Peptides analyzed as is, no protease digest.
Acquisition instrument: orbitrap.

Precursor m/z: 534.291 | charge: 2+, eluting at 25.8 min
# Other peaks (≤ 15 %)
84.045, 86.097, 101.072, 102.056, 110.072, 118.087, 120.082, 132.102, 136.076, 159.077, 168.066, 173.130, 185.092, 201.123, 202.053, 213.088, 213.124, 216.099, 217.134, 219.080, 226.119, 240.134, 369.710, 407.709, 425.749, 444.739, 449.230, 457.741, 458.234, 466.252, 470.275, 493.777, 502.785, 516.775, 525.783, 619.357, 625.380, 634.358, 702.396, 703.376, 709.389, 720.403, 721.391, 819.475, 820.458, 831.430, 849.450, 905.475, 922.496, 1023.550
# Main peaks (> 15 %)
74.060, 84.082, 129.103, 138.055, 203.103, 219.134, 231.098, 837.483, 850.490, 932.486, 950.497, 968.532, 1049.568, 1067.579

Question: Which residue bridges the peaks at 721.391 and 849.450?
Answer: The residue mass of glutamine (Q) is 128.059, which matches the gap of 128.059.

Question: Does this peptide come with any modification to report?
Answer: Modifications to report: none.

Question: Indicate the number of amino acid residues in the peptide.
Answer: A total of 9 residues.

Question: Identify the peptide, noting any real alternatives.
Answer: TEKKFSQTV
Match probability: 99%
Competing matches: none

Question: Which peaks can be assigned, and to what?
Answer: 74.06 (a1) | 84.05 (E-H2O immonium) | 84.08 (K-NH3 immonium) | 101.07 (Q immonium) | 102.06 (E immonium) | 118.09 (y1) | 120.08 (F immonium) | 201.12 (y2-H2O) | 203.10 (a2) | 213.09 (b2-H2O) | 216.10 (SQ internal) | 219.13 (y2) | 231.10 (b2) | 525.78 (p-NH3^2+) | 634.36 (b5) | 703.38 (b6-H2O) | 709.39 (y6) | 721.39 (b6) | 819.48 (y7-H2O) | 820.46 (y7-NH3) | 837.48 (y7) | 849.45 (b7) | 922.50 (a8) | 932.49 (b8-H2O) | 950.50 (b8) | 1067.58 (p)

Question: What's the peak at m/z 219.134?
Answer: The signal at m/z 219.134 corresponds to y2, namely the last 2 residues (TV), charge 1+.

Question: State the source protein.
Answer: Rab3 GTPase-activating protein non-catalytic subunit (RAB3GAP2, Q9H2M9), residues 856 to 864.

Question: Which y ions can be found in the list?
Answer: y1, y2, y6 and y7.

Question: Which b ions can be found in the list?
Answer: b2, b5, b6, b7 and b8.